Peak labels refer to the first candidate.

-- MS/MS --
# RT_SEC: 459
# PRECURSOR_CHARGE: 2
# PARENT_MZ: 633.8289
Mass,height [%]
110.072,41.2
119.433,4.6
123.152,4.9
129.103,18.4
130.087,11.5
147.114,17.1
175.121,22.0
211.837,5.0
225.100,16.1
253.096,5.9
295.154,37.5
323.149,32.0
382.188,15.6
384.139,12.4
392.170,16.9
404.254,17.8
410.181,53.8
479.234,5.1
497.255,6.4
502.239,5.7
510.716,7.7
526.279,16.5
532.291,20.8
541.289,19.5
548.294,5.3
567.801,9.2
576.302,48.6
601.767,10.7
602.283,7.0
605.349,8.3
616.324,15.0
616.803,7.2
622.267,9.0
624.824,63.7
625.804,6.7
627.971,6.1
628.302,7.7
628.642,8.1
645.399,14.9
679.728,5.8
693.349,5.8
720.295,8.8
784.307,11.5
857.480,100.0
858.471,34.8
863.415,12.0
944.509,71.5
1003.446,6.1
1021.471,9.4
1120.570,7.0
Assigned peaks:
147.114 y1 +K
404.254 y4 +TGV
645.399 y6 +IQ
857.480 y8 +PD
944.509 y9 +S
541.289 y10^2 +H
323.149 b4
410.181 b5 +S
622.267 b7 +PD
863.415 b9 +IQ
1021.471 b11 +TG
129.103 y1-H2O
130.087 y1-NH3
532.291 y10-H2O^2
567.801 y11-H2O^2
392.170 b5-H2O
502.239 b11-H2O^2
295.154 a4
382.188 a5
624.824 p-H2O^2
225.100 internal HS
110.072 imm(H)
Hits:
  GGAHSPDIQTGVK [0.99]
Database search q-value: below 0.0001 | Source protein: PucR C-terminal helix-turn-helix domain protein (DEACI_1721, A0A8S0VY46) | Position in protein: 199-211 | Taxon: Acididesulfobacillus acetoxydans | Order not fixed by the main ion series: G1-A3, P6-D7, I8-Q9, T10-G11

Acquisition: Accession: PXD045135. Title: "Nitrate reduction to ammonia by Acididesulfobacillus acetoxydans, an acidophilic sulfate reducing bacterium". The specimen is from Acididesulfobacillus acetoxydans. The sample: strain: DSM 29876; material: cells; medium: anoxic basal medium with glycerol and yeast extract; time: mid-exponential phase; treatment: nitrate as electron acceptor (20 mM nitrate). The protease used was trypsin. Fragmentation was carried out by HCD, with Orbitrap Exploris 480 as the instrument.